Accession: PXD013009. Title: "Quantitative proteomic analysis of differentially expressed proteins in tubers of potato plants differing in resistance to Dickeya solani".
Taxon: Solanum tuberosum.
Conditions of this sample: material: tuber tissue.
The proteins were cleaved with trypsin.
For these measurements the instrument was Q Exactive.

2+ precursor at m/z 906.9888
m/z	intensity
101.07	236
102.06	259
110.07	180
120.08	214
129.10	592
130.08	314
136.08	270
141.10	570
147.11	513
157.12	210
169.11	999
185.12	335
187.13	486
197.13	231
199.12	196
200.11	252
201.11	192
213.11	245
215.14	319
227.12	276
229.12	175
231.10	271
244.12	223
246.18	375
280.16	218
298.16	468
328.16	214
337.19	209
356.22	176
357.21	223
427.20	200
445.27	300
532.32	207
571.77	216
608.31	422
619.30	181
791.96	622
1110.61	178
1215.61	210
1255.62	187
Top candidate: DDLRLPTDDTLLAQVK 90%
PTMs: none
Error: +0.1 ppm
Bonds covered: 6 of 15
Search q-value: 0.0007
Protein: Eukaryotic translation initiation factor 5A-5 (EIF5A5, P56337)
Residues: 113-128
Observed mass: 1811.963 Da
Stretches of unproven order: L3-T10, A13-Q14
Fragment annotation:
101.07	236	n/a
102.06	259	n/a
110.07	180	n/a
120.08	214	n/a
129.10	592	y1-H2O
130.08	314	n/a
136.08	270	n/a
141.10	570	n/a
147.11	513	y1
157.12	210	n/a
169.11	999	n/a
185.12	335	n/a
187.13	486	n/a
197.13	231	n/a
199.12	196	n/a
200.11	252	n/a
201.11	192	n/a
213.11	245	n/a
215.14	319	n/a
227.12	276	n/a
229.12	175	n/a
231.10	271	n/a
244.12	223	n/a
246.18	375	y2
280.16	218	n/a
298.16	468	n/a
328.16	214	n/a
337.19	209	n/a
356.22	176	n/a
357.21	223	y3-NH3
427.20	200	n/a
445.27	300	y4
532.32	207	n/a
571.77	216	b10²⁺
608.31	422	n/a
619.30	181	b11-H2O²⁺
791.96	622	y14²⁺
1110.61	178	n/a
1215.61	210	n/a
1255.62	187	b11